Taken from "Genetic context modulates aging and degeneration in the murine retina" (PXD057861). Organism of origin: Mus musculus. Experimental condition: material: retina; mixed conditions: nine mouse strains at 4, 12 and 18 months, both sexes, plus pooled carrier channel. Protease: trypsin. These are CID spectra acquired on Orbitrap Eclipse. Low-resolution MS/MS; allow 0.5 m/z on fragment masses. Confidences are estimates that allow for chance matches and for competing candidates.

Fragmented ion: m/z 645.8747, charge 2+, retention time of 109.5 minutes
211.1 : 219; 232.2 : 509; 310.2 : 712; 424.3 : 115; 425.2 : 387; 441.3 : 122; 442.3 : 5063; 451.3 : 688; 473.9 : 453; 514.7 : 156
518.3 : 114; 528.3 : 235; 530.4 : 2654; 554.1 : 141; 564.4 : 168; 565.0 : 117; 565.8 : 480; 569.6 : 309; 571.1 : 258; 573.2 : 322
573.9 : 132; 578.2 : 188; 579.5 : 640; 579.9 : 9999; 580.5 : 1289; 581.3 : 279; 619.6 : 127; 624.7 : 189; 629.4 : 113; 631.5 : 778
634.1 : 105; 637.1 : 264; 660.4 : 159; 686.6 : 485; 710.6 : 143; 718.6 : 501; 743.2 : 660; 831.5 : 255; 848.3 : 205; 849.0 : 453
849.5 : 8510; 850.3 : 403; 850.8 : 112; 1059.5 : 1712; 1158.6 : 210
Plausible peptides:
- (tmtpro)-NVLSMPIVN (prob. 0.99)
PTMs: a TMTpro tag on the N-terminus; Elemental formula: C51[13C]7H100N12[15N]2O16S; Mass error: +0.8 ppm; Explained intensity: 46%; Neutral mass: 1289.735 Da
Fragment annotation:
232.2 y2
425.2 y4-NH3
442.3 y4
573.2 y5
631.5 b3
637.1 precursor-H2O 2+
718.6 b4
831.5 b5-H2O
849.5 b5
850.3 b5 13C
1059.5 b7
1158.6 b8